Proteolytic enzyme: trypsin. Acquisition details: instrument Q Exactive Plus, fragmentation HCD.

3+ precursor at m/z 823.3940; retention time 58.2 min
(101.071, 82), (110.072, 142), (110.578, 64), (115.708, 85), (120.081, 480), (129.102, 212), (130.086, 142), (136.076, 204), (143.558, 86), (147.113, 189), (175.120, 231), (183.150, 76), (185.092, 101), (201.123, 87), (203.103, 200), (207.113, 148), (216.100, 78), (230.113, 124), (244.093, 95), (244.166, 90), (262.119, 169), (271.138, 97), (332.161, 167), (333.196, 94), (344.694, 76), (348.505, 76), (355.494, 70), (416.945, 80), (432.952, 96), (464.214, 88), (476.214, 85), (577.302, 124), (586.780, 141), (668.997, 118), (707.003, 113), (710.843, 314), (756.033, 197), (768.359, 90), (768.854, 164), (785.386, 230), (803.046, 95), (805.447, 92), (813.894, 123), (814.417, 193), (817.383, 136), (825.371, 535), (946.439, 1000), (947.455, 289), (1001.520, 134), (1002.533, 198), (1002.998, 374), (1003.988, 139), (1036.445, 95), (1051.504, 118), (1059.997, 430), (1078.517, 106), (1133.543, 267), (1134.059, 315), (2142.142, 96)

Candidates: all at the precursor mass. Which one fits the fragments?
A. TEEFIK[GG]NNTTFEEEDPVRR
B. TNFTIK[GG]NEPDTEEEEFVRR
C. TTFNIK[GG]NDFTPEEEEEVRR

Answer: C (TTFNIK[GG]NDFTPEEEEEVRR). The number of matched b and y ions is 1 for A, 9 for B and 13 for C.

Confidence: confident, 99%
Fragment annotation: {"imm(F)": 120.081, "y(1)": 175.120, "b(2)-H2O": 185.092, "b(2)": 203.103, "internal-FN": 262.119, "b(3)-H2O": 332.161, "y(5)^2": 344.694, "b(4)": 464.214, "b(5)": 577.302, "y(9)^2": 586.780, "y(16)^3": 707.003, "y(11)^2": 710.843, "y(17)^3": 756.033, "y(12)^2": 768.359, "y(12)^2 M+1": 768.854, "precursor-H2O^3": 817.383, "y(13)^2": 825.371, "y(14)^2": 946.439, "y(15)^2": 1002.998, "y(16)-NH3^2": 1051.504, "y(16)^2": 1059.997, "y(17)^2": 1133.543}